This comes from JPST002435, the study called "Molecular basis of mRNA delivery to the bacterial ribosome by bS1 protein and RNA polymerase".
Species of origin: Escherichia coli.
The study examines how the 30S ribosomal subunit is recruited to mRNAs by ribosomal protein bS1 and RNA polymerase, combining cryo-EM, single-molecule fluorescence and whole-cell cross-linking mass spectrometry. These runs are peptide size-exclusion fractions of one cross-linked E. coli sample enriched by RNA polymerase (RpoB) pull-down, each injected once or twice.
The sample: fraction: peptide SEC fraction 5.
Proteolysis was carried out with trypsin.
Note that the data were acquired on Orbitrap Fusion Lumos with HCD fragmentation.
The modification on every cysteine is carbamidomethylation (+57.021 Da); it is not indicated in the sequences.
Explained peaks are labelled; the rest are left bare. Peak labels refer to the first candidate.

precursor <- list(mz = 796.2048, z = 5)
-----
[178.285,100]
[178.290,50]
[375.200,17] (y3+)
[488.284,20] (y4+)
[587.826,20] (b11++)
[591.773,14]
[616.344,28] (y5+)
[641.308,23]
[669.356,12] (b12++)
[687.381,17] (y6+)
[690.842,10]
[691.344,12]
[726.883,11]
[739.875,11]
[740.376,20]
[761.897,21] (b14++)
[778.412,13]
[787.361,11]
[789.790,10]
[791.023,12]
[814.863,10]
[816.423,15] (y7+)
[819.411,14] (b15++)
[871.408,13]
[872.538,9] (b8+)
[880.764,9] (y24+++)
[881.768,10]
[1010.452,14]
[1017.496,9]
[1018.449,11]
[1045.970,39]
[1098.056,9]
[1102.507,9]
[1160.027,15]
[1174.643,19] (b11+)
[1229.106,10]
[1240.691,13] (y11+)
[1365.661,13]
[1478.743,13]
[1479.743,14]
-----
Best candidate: AIQLHPLVCAAYNADFDGDQMAVHVPLTLEAQLEAR
Estimated confidence: probable, 90%
Monoisotopic mass: 3975.9611 Da | Error: +6.7 ppm | Share of listed intensity explained: 31% | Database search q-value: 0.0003 | Taxon: Escherichia coli | Order not fixed by the main ion series: A1-V8, C9-A11, N13-A14, F16-V25, P26-L29, E34-R36